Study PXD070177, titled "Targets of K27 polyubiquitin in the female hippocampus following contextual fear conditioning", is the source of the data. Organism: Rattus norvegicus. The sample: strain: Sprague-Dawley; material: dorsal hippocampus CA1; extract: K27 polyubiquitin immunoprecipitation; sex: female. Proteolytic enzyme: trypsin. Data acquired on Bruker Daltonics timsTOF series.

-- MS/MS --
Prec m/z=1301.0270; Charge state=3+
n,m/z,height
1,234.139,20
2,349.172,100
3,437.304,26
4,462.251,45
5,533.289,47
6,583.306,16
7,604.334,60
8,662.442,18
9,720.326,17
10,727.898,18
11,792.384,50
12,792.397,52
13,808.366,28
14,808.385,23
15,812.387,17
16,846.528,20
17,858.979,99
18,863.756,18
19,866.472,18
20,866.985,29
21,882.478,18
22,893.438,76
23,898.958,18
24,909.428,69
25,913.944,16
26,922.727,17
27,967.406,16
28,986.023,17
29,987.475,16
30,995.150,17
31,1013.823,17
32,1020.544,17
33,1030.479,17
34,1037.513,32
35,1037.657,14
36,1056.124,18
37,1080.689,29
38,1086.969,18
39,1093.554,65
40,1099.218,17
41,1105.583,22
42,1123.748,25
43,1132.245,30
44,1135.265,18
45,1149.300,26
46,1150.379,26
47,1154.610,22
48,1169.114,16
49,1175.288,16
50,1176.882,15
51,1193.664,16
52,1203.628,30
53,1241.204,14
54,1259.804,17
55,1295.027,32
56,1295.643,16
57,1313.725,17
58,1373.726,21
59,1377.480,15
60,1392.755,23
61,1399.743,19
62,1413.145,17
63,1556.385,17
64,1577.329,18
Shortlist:
- YFSFPGELLMRMLQM(ox)LVLPLIISSLVTGMAALDSK (40%)
- YFSFPGELLM(ox)RMLQMLVLPLIISSLVTGMAALDSK (25%)
- YFSFPGELLMRM(ox)LQMLVLPLIISSLVTGMAALDSK (20%)
Same sequence; the site is what is uncertain.
Taxon: Rattus norvegicus
Peak annotations, taking the likeliest candidate:
349.172: y3
462.251: y4
533.289: y5
604.334: y6
792.397: y8
893.438: y9
987.475: b16^2+
1093.554: b18^2+
1105.583: y11
1295.027: parent-H2O^3+
1392.755: y14